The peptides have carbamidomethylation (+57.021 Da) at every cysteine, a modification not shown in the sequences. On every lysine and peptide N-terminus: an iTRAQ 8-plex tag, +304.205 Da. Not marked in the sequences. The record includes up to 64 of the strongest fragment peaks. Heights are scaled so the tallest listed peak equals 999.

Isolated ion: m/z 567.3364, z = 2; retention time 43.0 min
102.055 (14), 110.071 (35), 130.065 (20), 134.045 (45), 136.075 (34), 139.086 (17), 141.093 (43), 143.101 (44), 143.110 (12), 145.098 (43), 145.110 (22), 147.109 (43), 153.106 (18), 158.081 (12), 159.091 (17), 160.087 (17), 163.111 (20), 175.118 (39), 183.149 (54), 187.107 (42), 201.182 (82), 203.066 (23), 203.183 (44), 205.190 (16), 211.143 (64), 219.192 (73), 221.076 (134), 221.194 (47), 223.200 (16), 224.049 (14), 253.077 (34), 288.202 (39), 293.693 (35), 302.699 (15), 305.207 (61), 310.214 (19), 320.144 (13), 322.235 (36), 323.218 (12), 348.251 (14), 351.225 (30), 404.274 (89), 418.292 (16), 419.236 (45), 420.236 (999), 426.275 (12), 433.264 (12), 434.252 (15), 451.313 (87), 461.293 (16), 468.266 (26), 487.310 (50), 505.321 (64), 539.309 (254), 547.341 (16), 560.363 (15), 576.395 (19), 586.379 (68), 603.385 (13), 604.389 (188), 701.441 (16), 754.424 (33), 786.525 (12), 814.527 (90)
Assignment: VTVPIVSD
Est. probability: 99%
Chemical formula: C44[13C]7H88N11[15N]O16
Calculated mass: 1132.6646 Da
Error: -5.6 ppm
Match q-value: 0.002
Observed mass: 1132.658 Da
Termini: one end was not made by the enzyme
Residues whose order the peaks leave open: none
Ion assignments: 134.045 y1 +D | 221.076 y2 +S | 320.144 y3 +V | 404.274 b1 +V | 505.321 b2 +T | 604.389 b3 +V | 701.441 b4 +P | 814.527 b5 +I | 203.066 y2-H2O | 487.310 b2-H2O | 586.379 b3-H2O | 576.395 a3 | 786.525 a5 | 305.207 tag ion

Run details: This one is from Penaeus vannamei. Sample conditions: material: hepatopancreas; treatment: white spot syndrome virus infection; time: 12 h post infection. Protease used: trypsin. The mass spectrometer was Q Exactive HF.